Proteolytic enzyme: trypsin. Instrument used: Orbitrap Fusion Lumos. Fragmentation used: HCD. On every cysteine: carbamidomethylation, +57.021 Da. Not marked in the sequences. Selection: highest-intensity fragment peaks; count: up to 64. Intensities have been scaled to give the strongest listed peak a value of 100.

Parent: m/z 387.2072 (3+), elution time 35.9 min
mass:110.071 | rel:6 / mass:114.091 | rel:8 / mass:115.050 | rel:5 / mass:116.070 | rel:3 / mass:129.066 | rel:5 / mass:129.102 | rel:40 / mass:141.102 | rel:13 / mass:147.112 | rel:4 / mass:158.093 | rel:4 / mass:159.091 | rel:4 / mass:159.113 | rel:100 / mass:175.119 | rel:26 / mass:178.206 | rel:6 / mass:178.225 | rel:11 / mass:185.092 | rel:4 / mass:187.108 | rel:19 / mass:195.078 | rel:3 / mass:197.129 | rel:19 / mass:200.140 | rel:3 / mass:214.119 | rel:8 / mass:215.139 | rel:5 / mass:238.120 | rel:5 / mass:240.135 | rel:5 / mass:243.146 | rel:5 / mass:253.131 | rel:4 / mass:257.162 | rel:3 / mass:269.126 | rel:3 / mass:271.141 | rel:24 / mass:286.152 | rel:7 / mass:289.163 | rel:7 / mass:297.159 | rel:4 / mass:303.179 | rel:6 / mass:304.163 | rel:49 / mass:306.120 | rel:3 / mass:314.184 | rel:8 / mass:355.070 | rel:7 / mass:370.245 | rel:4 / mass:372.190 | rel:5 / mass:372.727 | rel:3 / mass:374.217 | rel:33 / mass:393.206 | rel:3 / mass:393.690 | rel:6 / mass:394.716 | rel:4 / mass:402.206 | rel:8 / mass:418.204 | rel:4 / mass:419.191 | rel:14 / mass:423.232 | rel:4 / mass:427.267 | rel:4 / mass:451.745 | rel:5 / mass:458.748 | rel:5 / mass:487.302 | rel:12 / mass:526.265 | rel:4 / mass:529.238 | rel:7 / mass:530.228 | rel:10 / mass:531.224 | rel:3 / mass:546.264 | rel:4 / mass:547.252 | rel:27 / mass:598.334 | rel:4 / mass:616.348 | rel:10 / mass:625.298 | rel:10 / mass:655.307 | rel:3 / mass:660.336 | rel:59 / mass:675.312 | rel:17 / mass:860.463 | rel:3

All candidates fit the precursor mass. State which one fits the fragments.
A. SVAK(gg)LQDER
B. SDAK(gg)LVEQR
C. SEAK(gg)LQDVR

SVAK(gg)LQDER, choice A. Ion matches (b and y): 7 for A, 2 for B and 1 for C.

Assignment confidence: 0.99
Labelled peaks: 175.119 [y1], 304.163 [y2], 419.191 [y3], 547.252 [y4], 660.336 [y5], 451.745 [y6++], 187.108 [b2], 158.093 [y1-NH3], 286.152 [y2-H2O], 529.238 [y4-H2O], 530.228 [y4-NH3], 240.135 [b3-H2O], 159.113 [a2], 314.184 [internal AK(gg)], 427.267 [internal AK(gg)L]